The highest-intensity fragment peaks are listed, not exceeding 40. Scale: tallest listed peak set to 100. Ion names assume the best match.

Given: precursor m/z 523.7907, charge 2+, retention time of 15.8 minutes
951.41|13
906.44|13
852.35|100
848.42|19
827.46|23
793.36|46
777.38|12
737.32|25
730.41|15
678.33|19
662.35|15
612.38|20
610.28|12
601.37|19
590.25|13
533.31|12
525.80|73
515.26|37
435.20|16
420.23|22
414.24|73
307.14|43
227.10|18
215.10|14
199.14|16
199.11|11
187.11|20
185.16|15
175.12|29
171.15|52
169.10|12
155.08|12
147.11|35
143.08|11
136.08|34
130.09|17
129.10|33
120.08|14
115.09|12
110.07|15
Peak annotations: 136.08 is imm. Y, 175.12 is y_1, 435.20 is b_3, 612.38 is y_6
Likeliest peptide: RYDLAPVGR, 90%
Modified residues: none
Elemental formula: C46H75N15O13
Monoisotopic mass: 1045.5669 Da
Precursor mass error: -0.0 ppm
Bonds covered: 2 of 8
Observed mass: 1045.567 Da
Order not shown by the fragments: R1-D3, L4-G8

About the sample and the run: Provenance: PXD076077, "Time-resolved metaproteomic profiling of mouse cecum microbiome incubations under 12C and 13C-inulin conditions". The protein sample was treated with trypsin for digestion. The measurements used Orbitrap Fusion as the mass spectrometer and HCD for fragmentation.